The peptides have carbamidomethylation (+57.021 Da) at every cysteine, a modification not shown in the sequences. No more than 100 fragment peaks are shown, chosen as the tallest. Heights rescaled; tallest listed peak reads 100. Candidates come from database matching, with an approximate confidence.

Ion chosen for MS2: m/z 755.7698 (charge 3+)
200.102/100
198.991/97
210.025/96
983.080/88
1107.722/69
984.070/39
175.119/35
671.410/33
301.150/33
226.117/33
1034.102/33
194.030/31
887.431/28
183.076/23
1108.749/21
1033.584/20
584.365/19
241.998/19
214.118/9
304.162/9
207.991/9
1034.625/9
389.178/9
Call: AQTPYQLNNKPLLLSPQLVK (90%)
Modified residues: none; Elemental formula: C104H173N27O29; Theoretical neutral mass: 2264.2893 Da; Error: -0.7 ppm; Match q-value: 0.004; From protein: Soluble lytic transglycosylase (PP_2130, Q88L07); Protein positions: 398-417; Organism: Pseudomonas putida; Precursor neutral mass: 2264.288 Da
Peak identities: 584.365: y5, 671.410: y6, 1107.722: y10, 983.080: y17++, 1033.584: y18++, 200.102: b2, 301.150: b3, 183.076: b2-NH3, 226.117: PQ internal, 389.178: PYQ internal

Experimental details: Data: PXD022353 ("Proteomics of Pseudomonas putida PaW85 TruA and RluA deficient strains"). In terms of species, the sample is from Pseudomonas putida KT2440. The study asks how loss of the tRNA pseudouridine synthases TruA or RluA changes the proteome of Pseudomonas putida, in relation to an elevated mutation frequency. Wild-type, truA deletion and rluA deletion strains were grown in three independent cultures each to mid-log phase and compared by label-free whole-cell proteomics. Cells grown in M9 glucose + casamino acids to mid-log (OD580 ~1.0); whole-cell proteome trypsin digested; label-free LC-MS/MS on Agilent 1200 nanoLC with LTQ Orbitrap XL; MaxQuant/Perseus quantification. Experimental condition: strain: PaW85 (KT2440 isogenic); material: whole cells; genotype: rluA deletion; medium: M9 glucose + casamino acids; time: mid-log phase. The digestion used trypsin. Instrument for these spectra: LTQ Orbitrap XL.